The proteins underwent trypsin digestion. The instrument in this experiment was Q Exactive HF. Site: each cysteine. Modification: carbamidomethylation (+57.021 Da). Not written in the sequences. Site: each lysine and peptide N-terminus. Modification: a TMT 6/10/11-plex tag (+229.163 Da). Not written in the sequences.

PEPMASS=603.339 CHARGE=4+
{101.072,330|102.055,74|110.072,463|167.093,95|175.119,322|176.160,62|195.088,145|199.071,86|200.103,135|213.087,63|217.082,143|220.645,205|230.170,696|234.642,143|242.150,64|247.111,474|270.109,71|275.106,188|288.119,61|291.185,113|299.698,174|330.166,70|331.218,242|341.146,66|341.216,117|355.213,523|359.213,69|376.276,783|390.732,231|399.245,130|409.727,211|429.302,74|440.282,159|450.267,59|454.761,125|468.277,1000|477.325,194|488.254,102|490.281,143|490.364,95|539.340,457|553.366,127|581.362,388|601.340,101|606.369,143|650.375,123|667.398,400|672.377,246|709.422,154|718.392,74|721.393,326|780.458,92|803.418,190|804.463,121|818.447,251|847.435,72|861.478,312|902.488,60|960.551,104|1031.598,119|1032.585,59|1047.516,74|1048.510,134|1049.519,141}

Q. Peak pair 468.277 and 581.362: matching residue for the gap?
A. It works out to 113.085, which fits leucine or isoleucine (L/I) (residue mass 113.084).

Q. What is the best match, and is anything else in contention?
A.
1. THLQAQAASEIAVGHQYK, almost certain

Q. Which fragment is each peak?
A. 376.276 is y1; 539.340 is y2; 667.398 is y3; 804.463 is y4; 861.478 is y5; 960.551 is y6; 331.218 is b1; 468.277 is b2; 234.642 is b2++; 581.362 is b3; 291.185 is b3++; 709.422 is b4; 355.213 is b4++; 780.458 is b5; 390.732 is b5++; 454.761 is b6++; 490.281 is b7++; 650.375 is y3-NH3; 450.267 is b2-H2O; 1032.585 is b8-H2O; 440.282 is a2; 553.366 is a3; 167.093 is internal GH-CO; 195.088 is internal GH; 199.071 is internal SE-H2O; 200.103 is internal QA; 217.082 is internal SE; 242.150 is internal LQ; 270.109 is internal ASE-H2O; 288.119 is internal ASE; 330.166 is internal SEI; 341.216 is internal IAVG; 101.072 is imm(Q); 102.055 is imm(E); 110.072 is imm(H); 230.170 is whole tag

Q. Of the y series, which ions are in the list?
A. y1, y2, y3, y4, y5 and y6.

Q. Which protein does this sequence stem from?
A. Solute carrier family 25 member 35 (Slc25a35, Q5SWT3), residues 128 to 145.

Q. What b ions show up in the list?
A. b1, b2, b3, b4, b5, b6 and b7.

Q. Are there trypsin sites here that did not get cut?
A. None present.